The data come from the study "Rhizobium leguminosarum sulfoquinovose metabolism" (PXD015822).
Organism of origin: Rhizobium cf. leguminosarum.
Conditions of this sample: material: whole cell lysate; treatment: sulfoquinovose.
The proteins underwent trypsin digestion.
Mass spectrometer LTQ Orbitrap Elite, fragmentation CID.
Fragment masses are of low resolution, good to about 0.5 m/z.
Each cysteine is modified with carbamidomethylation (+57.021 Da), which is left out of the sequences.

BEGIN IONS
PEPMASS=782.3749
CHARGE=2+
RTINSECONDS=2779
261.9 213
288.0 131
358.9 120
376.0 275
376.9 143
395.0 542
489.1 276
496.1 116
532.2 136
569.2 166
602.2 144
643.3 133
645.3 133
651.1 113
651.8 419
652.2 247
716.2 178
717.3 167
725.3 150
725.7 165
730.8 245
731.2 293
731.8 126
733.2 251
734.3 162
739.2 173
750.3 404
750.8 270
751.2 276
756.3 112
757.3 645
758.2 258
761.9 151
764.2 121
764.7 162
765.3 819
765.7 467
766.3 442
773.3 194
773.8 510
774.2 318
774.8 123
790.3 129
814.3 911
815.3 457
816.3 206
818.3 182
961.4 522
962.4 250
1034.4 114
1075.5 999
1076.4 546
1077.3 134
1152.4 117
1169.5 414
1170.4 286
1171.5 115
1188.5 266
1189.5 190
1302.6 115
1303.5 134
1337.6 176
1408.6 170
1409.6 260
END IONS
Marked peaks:
- 395.0: y4
- 532.2: y5
- 757.3: y7
- 814.3: y8
- 961.4: y9
- 1075.5: y10
- 1188.5: y11
- 1302.6: y12
- 651.8: y12²⁺
- 725.3: y13²⁺
- 261.9: b2
- 376.0: b3
- 489.1: b4
- 750.3: b6
- 1169.5: b10
- 1337.6: b12
- 1408.6: b13
- 358.9: b3-NH3
- 733.2: b6-NH3
- 790.3: b7-NH3
- 1152.4: b10-NH3
- 773.3: prec-H2O²⁺
- 774.2: prec-NH3²⁺
- 758.2: y7 13C
- 815.3: y8 13C
- 962.4: y9 13C
- 1076.4: y10 13C
- 1170.4: b10 13C
- 1189.5: y11 13C
Sequence: NFNINFGPQHPAAH
Certainty: almost certain
Formula: C71H98N22O19
Monoisotopic mass: 1562.7379 Da
Intensity explained: 57%
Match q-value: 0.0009